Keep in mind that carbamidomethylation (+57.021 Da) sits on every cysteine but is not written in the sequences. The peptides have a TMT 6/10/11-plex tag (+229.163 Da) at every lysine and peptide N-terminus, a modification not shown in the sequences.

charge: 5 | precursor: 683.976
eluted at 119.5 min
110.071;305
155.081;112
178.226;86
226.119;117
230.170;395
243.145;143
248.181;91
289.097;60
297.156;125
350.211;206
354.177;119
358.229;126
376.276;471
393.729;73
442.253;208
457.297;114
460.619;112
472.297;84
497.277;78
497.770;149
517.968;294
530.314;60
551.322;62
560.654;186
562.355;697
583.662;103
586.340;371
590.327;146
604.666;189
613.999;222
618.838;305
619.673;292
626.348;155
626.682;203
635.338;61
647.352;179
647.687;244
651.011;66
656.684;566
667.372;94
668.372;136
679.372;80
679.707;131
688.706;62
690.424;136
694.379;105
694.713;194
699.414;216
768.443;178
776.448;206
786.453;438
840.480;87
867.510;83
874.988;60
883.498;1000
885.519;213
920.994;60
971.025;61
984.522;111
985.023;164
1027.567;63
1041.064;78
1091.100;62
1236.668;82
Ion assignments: 376.28 is y1, 562.36 is y2, 699.41 is y3, 350.21 is y3++, 393.73 is y4++, 883.50 is y5, 442.25 is y5++, 590.33 is y8++, 1236.67 is y9, 618.84 is y9++, 668.37 is y10++, 358.23 is b1, 457.30 is b2, 586.34 is b3, 786.45 is b5, 885.52 is b6, 690.42 is b8++, 460.62 is b8+++, 776.45 is b10++, 517.97 is b10+++, 840.48 is b11++, 560.65 is b11+++, 614.00 is b12+++, 984.52 is b13++, 656.68 is b13+++, 1041.06 is b14++, 694.38 is b14+++, 497.28 is y6-H2O++, 497.77 is y6-NH3++, 768.44 is b5-H2O, 867.51 is b6-H2O, 155.08 is GP internal, 226.12 is QP internal, 289.10 is QC internal, 297.16 is PAQ internal, 354.18 is GPAQ internal, 530.31 is KGD internal, 667.37 is HKGD internal, 110.07 is imm H, 230.17 is cleaved tag, 694.71 is b14+++ iso1, 985.02 is b13++ iso1
What it could be:
* QVEVTVHKGDQCQLVGPAQPSHWK (99%)
Molecular formula: C143[13C]12H246N39[15N]3O42S
Monoisotopic mass: 3414.8439 Da
Matched intensity: 78%
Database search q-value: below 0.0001
From protein: Plectin (Plec, Q9QXS1)
Taxon: Mus musculus
Measured neutral mass: 3414.844 Da

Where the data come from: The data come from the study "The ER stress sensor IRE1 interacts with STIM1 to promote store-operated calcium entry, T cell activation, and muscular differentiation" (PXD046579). This one is from Mus musculus. The sample: strain: mouse embryonic fibroblasts; material: cells; medium: 25 mM glucose medium; extract: Fe-NTA phosphopeptide enrichment; mixed genotypes: IRE1 knockout and IRE1 knockout with IRE1-HA re-expression. The proteins were cleaved with trypsin. Fragmentation by HCD; spectra measured on Orbitrap Fusion Lumos.